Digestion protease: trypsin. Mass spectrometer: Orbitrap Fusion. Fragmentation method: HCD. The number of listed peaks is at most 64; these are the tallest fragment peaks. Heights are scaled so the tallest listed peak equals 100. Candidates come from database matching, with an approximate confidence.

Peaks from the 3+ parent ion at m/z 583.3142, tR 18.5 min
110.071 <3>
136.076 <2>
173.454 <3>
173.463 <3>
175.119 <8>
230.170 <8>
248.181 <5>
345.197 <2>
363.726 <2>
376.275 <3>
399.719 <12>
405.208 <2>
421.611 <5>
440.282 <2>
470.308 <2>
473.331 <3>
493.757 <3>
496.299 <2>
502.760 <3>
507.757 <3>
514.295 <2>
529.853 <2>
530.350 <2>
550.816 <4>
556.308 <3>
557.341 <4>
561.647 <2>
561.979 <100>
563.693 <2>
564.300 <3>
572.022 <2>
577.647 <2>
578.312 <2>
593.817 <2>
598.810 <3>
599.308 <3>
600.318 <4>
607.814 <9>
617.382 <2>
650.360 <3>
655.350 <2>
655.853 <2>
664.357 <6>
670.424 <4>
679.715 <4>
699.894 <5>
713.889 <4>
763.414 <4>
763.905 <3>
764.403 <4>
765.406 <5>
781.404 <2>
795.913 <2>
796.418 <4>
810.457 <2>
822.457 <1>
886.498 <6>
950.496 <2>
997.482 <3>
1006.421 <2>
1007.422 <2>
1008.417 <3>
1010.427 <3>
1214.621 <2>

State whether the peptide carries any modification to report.
Yes. Present: a TMT 6/10/11-plex tag on the N-terminus and oxidation on M12.

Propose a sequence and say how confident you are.
  [+229.1629]-ARPEDSELSIVM[+15.9949]R 99%

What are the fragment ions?
175.119,y1
950.496,y8
399.719,b5++
507.757,b7++
564.300,b8++
1214.621,b9
607.814,b9++
664.357,b10++
713.889,b11++
470.308,y4-CH4SO
557.341,y5-CH4SO
670.424,y6-CH4SO
886.498,y8-CH4SO
440.282,b2-NH3
781.404,b5-NH3
997.482,b7-NH3
598.810,b9-H2O++
655.350,b10-H2O++
561.979,prec-CH4SO+++
230.170,intact tag
599.308,b9-H2O++ isotope
655.853,b10-H2O++ isotope